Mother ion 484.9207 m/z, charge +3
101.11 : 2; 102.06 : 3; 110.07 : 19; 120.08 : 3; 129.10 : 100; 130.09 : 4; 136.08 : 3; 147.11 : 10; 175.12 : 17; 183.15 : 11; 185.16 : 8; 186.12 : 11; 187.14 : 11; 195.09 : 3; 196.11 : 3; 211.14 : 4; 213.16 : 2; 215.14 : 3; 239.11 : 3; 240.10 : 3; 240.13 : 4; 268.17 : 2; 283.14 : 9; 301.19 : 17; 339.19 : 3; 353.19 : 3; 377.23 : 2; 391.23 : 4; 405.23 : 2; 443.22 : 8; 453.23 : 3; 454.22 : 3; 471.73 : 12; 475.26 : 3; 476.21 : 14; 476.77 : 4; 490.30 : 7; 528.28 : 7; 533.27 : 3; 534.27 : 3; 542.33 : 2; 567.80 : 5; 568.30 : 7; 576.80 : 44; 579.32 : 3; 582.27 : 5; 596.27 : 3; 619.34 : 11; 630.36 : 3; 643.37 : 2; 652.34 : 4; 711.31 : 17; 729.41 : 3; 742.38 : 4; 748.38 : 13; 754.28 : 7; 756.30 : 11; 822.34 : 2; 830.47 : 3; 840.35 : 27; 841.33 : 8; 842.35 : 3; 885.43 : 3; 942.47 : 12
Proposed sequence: DGKPLGHEETTLR - confident, 99%
PTMs: none
Formula: C61H101N19O22
Mass error: +2.3 ppm
Share of listed intensity explained: 37%
Bonds covered: 8 of 12
Order not fixed by the main ion series: D1-K3, T10-L12
Ion assignments: 101.11 is imm(K), 102.06 is imm(E), 110.07 is imm(H), 175.12 is y1, 186.12 is y3-H2O 2+, 268.17 is internal PLG, 283.14 is b3-H2O, 353.19 is b7 2+, 405.23 is internal PLGH, 443.22 is y7 2+, 471.73 is y8 2+, 490.30 is y4, 528.28 is y9 2+, 534.27 is internal PLGHE, 567.80 is y10-H2O 2+, 568.30 is b6, 576.80 is y10 2+, 619.34 is y5, 748.38 is y6, 885.43 is y7, 942.47 is y8
Probable co-eluting peptide: KEEEMFR, 2+, precursor 484.73. Ions: 453.23 is y3, 582.27 is y4, 711.31 is y5, 840.35 is y6

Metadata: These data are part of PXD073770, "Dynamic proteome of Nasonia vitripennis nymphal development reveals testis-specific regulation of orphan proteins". Derived from Nasonia vitripennis. Digestion: trypsin. The instrument was Q Exactive HF.